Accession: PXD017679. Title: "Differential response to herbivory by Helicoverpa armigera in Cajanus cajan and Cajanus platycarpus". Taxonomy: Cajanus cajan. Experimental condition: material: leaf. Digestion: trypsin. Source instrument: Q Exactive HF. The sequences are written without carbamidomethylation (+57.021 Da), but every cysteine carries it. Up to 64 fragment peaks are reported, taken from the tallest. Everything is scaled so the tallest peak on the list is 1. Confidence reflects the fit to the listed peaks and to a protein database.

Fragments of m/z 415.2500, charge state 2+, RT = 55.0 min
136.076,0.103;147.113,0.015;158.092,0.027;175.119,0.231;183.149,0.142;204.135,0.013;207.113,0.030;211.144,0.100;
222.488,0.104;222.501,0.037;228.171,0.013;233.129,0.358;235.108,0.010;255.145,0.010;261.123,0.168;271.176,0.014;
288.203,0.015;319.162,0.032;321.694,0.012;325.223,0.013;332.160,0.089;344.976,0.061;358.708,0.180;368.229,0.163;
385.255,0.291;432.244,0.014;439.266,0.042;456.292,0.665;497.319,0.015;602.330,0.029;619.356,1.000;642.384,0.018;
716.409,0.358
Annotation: [(175.119, "y1"), (288.203, "y2"), (385.255, "y3"), (456.292, "y4"), (619.356, "y5"), (716.409, "y6"), (358.708, "y6++"), (211.144, "b2"), (158.092, "y1-NH3"), (271.176, "y2-NH3"), (368.229, "y3-NH3"), (439.266, "y4-NH3"), (602.330, "y5-NH3"), (183.149, "a2"), (207.113, "YA-CO internal"), (233.129, "PY-CO internal"), (235.108, "YA internal"), (261.123, "PY internal"), (332.160, "PYA internal"), (136.076, "imm Y")]
Best match: LPYAPLR
Confidence: secure
Competing matches: n/a
Modifications: none
Chemical formula: C40H64N10O9
Monoisotopic mass: 828.4858 Da
Error: -0.4 ppm
Explained intensity: 92%
Neutral mass: 828.485 Da